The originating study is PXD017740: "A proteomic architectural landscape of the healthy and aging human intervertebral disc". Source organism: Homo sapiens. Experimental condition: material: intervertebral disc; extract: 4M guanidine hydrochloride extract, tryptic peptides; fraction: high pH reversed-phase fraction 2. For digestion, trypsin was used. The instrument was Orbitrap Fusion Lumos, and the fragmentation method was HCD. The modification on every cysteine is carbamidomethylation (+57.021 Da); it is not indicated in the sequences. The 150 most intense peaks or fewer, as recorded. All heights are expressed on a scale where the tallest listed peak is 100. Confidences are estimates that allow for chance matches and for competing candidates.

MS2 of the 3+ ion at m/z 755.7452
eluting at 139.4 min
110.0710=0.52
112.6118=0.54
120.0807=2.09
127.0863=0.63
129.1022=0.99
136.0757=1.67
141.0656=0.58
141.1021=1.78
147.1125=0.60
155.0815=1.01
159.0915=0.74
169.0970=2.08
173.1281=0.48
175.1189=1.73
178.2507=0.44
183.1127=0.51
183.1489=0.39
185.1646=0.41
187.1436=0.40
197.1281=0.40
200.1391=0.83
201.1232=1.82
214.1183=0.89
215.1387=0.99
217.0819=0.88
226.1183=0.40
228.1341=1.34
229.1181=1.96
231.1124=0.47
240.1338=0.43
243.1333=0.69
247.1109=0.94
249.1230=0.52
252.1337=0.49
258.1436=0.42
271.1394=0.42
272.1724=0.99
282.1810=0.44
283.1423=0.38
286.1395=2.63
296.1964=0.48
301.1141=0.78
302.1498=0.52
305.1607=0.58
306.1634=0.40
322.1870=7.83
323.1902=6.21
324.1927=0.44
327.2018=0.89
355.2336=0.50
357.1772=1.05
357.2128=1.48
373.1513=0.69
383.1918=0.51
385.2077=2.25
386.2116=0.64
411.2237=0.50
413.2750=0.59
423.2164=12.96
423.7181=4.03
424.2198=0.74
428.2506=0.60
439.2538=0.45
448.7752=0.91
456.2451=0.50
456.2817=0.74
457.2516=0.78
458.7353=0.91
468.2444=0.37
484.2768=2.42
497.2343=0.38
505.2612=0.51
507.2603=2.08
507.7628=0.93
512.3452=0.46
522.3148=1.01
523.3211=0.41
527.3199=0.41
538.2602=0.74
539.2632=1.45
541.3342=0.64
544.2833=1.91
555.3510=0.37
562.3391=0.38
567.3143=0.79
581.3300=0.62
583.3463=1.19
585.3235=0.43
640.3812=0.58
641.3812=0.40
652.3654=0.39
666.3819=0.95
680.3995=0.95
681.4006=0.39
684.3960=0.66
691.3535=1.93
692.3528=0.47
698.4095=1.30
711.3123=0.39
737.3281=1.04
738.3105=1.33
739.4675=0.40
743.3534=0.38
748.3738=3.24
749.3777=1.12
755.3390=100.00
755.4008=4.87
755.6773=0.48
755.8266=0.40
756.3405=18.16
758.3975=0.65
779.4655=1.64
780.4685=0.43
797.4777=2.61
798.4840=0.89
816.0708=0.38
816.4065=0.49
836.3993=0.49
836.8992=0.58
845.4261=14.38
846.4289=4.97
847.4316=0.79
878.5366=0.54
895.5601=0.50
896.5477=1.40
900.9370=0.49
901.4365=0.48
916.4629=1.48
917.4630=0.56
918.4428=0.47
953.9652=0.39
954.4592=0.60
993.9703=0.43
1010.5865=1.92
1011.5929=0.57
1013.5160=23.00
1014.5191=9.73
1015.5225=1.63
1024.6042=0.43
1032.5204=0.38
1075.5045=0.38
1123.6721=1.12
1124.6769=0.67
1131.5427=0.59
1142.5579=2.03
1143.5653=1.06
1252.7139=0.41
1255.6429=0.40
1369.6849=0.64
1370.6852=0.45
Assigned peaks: 1013.5160 y10, 845.4261 y8, 423.2164 y8²⁺, 1014.5191 y10+i, 846.4289 y8+i, 423.7181 y8²⁺+i, 748.3738 y7, 286.1395 b3, 797.4777 b8, 484.2768 b5, 385.2077 b4, 120.0807 immonium F, 507.2603 y10²⁺, 169.0970 int PA, 1142.5579 y11, 229.1181 b2, 691.3535 y6, 1010.5865 b10, 544.2833 y5, 201.1232 a2, 141.1021 int PA-CO, 175.1189 y1, 779.4655 b8-H2O, 1015.5225 y10+2i, 916.4629 y9, 357.2128 a4, 896.5477 b9, 228.1341 int NL, 583.3463 b6, 749.3777 y7+i, 1123.6721 b11, 1143.5653 y11+i, 357.1772 int NLE, 155.0815 int PG, 215.1387 int TL, 272.1724 y2, 666.3819 b7-H2O, 507.7628 y10²⁺+i, 458.7353 y9²⁺, 798.4840 b8+i, 327.2018 int LVN, 214.1183 int VN, 200.1391 int NL-CO, 847.4316 y8+2i, 457.2516 y4, 456.2817 a5, 424.2198 y8²⁺+2i, 243.1333 int LE, 1124.6769 b11+i, 684.3960 b7, 1369.6849 y13, 386.2116 b4+i, 127.0863 int PG-CO, 428.2506 int TLVN, 413.2750 int VVTL, 1011.5929 b10+i, 917.4630 y9+i, 878.5366 b9-H2O, 302.1498 int PGF, 355.2336 int GVVV, 411.2237 int LEPA, 456.2451 int VNLE, 692.3528 y6+i, 1370.6852 y13+i, 780.4685 b8-H2O+i, 258.1436 a3, 1252.7139 b12, 226.1183 int APG, 1255.6429 y12, 187.1436 int TL-CO, 197.1281 int TL-H2O, 283.1423 int ANP, 555.3510 a6
Leading candidate: VEGVVVTLVNLEPAPGFSANPR
Estimated confidence: 99%
Alternatives: n/a
Cleavages seen: 19 of 21 | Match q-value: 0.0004 | Source protein: Cartilage intermediate layer protein 2 (CILP2, Q8IUL8) | Residues: 755-776 | Taxon: Homo sapiens | Residues the ladder does not order: V1-E2, A19-N20